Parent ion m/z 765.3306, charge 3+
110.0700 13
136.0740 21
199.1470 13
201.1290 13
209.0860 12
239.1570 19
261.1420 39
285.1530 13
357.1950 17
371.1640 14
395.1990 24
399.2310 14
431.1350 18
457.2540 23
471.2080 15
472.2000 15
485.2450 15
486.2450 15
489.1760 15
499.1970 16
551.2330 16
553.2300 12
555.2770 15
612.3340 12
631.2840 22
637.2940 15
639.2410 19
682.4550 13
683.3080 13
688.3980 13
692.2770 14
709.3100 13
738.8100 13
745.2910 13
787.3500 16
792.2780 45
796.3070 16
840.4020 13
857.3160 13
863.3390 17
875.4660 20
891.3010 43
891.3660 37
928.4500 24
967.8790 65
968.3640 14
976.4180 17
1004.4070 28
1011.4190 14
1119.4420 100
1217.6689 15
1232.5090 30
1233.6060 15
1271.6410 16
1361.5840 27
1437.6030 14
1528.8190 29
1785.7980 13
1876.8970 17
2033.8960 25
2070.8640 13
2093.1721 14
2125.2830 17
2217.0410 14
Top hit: HDGHDDDVIDIEDDLDDVIE - 99%
Mass error: +8.4 ppm; Intensity explained: 38%; Bonds covered: 10 of 19; From protein: Calnexin (CANX, P27824); Location: 21-40; Taxon: Homo sapiens; Order not shown by the fragments: H1-D7, L15-D17, I19-E20
Labelled peaks: y2 at 261.1420, b7 at 792.2780, b8 at 891.3010, b9 at 1004.4070, b10 at 1119.4420, b11 at 1232.5090, b12 at 1361.5840, b13^2 at 738.8100, b14^2 at 796.3070, b17^2 at 967.8790, b18 at 2033.8960, b10-H2O^2 at 551.2330, a8 at 863.3390, a9 at 976.4180, immonium H at 110.0700

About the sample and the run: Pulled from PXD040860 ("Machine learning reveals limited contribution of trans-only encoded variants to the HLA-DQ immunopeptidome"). Source organism: Homo sapiens. Sample conditions: run type: fraction series; strain: IHW09063; material: HLA-homozygous B lymphoblastoid cells; medium: RPMI with 15% fetal bovine serum and sodium pyruvate; extract: HLA-DQ-bound peptides (SPVL3 antibody affinity eluate); fraction: RP-HPLC fraction 25. Enzyme: none (no digestion step). Run on TripleTOF 5600.